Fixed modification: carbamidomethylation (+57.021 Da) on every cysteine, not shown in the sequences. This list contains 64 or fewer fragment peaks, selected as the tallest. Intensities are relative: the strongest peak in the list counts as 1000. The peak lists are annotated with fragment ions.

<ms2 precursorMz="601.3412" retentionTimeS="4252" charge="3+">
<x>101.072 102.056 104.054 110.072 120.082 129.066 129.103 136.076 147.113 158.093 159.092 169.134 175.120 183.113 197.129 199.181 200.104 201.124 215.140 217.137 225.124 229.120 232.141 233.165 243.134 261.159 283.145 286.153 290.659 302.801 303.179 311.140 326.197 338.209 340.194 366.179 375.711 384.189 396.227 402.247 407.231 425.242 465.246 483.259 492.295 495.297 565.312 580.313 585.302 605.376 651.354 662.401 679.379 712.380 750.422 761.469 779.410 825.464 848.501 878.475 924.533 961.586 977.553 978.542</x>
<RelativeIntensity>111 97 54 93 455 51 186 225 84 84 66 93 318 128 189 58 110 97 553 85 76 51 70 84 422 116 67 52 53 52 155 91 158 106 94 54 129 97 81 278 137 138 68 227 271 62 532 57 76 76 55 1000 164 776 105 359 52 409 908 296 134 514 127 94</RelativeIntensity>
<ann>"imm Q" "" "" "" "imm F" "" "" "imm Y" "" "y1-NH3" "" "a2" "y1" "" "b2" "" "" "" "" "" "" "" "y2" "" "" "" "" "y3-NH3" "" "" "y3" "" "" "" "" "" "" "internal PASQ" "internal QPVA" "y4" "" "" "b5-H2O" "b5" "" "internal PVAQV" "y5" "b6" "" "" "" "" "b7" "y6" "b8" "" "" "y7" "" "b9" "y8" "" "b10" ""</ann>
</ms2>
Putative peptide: VPASQPVAQVLFYVAGR [99%]
Modified residues: none
Theoretical neutral mass: 1800.9887 Da
Matched intensity: 43%
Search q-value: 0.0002
Neutral mass: 1801.002 Da

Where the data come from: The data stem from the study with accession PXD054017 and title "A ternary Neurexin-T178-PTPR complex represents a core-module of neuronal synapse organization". Species in the dataset: Mus musculus and Rattus norvegicus. Protease used: trypsin. Spectra were acquired by HCD fragmentation.